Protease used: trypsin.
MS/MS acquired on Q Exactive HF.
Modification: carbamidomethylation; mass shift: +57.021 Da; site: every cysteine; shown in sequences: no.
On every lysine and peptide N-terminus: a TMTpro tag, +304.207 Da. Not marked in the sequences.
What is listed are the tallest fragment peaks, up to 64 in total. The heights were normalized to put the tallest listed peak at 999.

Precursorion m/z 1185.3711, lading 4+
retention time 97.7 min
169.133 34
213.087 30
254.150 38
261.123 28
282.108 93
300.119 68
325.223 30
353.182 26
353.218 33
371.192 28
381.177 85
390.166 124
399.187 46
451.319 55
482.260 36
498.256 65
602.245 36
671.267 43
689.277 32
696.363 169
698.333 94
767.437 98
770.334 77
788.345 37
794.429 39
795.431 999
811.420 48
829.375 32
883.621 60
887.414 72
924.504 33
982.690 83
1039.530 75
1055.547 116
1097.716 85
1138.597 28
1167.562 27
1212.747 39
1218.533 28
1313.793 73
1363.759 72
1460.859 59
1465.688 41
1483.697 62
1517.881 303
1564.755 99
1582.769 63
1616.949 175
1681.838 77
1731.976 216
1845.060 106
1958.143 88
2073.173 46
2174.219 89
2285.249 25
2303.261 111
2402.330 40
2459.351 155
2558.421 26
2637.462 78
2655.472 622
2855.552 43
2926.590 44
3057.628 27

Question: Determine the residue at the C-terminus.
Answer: It is lysine (K).

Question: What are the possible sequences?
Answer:
1. NYNVPYEPDSVVMAEAPVGVETDLIDVGFTDDVKK	0.99

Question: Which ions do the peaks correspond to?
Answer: 213.09 internal PD | 254.15 internal PVG | 261.12 internal PY | 282.11 internal PDS-18 | 300.12 internal PDS | 353.22 internal PVGV | 390.17 internal PYE | 399.19 internal PDSV | 451.32 y1 | 482.26 internal PVGVE | 498.26 internal PDSVV | 602.25 internal PYEPD | 689.28 internal PYEPDS | 696.36 b3 | 767.44 a4 | 795.43 b4 | 883.62 y2 | 982.69 y3 | 1055.55 b6 | 1097.72 y4 | 1167.56 b7-17 | 1212.75 y5 | 1313.79 y6 | 1363.76 y20^2 | 1460.86 y7 | 1465.69 b10-18 | 1483.70 b10 | 1517.88 y8 | 1564.76 b11-18 | 1582.77 b11 | 1616.95 y9 | 1681.84 b12 | 1731.98 y10 | 1845.06 y11 | 1958.14 y12 | 2073.17 y13 | 2174.22 y14 | 2285.25 y15-18 | 2303.26 y15 | 2402.33 y16 | 2459.35 y17 | 2558.42 y18 | 2637.46 y19-18 | 2655.47 y19 | 2855.55 y21 | 2926.59 y22 | 3057.63 y23

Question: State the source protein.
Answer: IST1 homolog (Ist1, Q568Z6), residues 172 to 206; number of other genes with the same peptide: 1.

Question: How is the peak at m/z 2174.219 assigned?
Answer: m/z 2174.219, ion y14, the last 14 residues (TDLIDVGFTDDVKK), charge 1+.

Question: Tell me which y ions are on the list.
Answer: y1, y2, y3, y4, y5, y6, y7, y8, y9, y10, y11, y12, y13, y14, y15, y16, y17, y18, y19, y20, y21, y22 and y23.

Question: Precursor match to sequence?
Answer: m/z calculated: 1185.3712. Resulting error: -0.1 ppm.